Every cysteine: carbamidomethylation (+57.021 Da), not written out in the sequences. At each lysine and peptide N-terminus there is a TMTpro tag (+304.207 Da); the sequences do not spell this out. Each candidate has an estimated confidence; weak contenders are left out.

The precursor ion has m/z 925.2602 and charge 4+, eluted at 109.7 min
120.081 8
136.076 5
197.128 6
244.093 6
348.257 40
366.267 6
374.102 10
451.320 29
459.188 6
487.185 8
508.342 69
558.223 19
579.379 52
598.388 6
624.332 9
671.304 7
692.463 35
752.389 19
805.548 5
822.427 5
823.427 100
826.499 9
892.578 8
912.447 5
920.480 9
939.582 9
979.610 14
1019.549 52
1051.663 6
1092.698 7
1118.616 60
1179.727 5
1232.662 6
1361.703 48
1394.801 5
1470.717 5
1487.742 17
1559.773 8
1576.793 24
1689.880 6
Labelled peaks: immonium F = 120.081, internal PV = 197.128, internal DQ = 244.093, y1 = 451.320, y2 = 508.342, y3 = 579.379, b3 = 624.332, y4 = 692.463, b4 = 752.389, y5 = 805.548, b5 = 823.427, y6 = 892.578, b6 = 920.480, y7 = 979.610, b7 = 1019.549, y8 = 1092.698, b8 = 1118.616, b9 = 1232.662, b10 = 1361.703, y11 = 1394.801, b12-H2O = 1487.742, b13-NH3 = 1559.773, b13 = 1576.793, b14 = 1689.880
Candidate: GFDQAPVVNESGAILGMVTLGNMLSSLLAGK
Assignment confidence: 0.99
Modifications: only the fixed ones
Formula: C151[13C]14H275N37[15N]4O49S2
Calculated mass: 3697.0080 Da
Source protein: Cystathionine beta-synthase (Cbs, P32232)
Position in protein: 438-468
Taxon: Rattus norvegicus
Precursor neutral mass: 3697.012 Da
Stretches of unproven order: G1-D3, S11-A13, L15-L20, G21-M23

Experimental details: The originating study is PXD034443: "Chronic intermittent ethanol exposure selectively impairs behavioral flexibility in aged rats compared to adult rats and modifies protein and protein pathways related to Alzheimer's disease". Sample organism: Rattus norvegicus. Recorded for this sample: material: hippocampus; time: young adult (8 weeks old at start); tmt mix: ethanol gavage and water gavage rats; fraction: 7. Proteins were proteolysed with trypsin. Source instrument: Q Exactive HF.